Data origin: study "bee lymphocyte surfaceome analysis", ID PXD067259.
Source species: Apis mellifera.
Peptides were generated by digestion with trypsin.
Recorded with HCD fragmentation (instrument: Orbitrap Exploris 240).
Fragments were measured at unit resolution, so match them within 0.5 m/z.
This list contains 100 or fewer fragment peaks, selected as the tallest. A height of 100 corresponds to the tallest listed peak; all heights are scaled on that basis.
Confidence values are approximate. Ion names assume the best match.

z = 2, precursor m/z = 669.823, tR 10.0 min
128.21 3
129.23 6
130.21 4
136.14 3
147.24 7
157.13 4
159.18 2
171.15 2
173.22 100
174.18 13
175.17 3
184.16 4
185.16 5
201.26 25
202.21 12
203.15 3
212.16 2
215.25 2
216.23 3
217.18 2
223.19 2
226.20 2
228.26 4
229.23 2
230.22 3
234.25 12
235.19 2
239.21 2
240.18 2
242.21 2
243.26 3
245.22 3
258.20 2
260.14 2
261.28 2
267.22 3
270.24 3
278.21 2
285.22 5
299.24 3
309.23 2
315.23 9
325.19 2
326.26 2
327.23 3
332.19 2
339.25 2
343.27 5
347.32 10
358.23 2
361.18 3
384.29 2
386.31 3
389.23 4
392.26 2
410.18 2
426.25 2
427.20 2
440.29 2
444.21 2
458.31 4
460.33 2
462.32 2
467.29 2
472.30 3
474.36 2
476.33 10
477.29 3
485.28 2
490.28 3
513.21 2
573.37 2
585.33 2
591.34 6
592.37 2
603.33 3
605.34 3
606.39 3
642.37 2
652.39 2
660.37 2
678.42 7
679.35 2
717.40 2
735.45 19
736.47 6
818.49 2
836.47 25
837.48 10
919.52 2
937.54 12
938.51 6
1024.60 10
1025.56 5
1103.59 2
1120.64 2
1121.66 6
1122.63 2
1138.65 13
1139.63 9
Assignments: 147.24 is y1 +K; 234.25 is y2 +S; 347.32 is y3 +L; 476.33 is y4 +E; 591.34 is y5 +D; 678.42 is y6 +S; 735.45 is y7 +G; 836.47 is y8 +T; 937.54 is y9 +T; 1024.60 is y10 +S; 1138.65 is y11 +N; 201.26 is b2 +SI; 315.23 is b3 +N; 129.23 is y1-H2O; 216.23 is y2-H2O; 458.31 is y4-H2O; 660.37 is y6-H2O; 818.49 is y8-H2O; 1121.66 is y11-NH3; 485.28 is b5-H2O; 173.22 is a2; 477.29 is y4 isotope; 592.37 is y5 isotope; 679.35 is y6 isotope; 736.47 is y7 isotope; 837.48 is y8 isotope; 938.51 is y9 isotope; 1025.56 is y10 isotope; 1122.63 is y11-NH3 isotope; 1139.63 is y11 isotope
Possible identities:
#1 SINSTTGSDELSK - 0.99
Modified residues: none
Theoretical neutral mass: 1337.6311 Da
Matched intensity: 63%
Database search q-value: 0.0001
Protein: Aspartate--tRNA ligase, cytoplasmic (LOC409945, A0A7M7R6A3)
Observed mass: 1337.631 Da
Residues the ladder does not order: S1-I2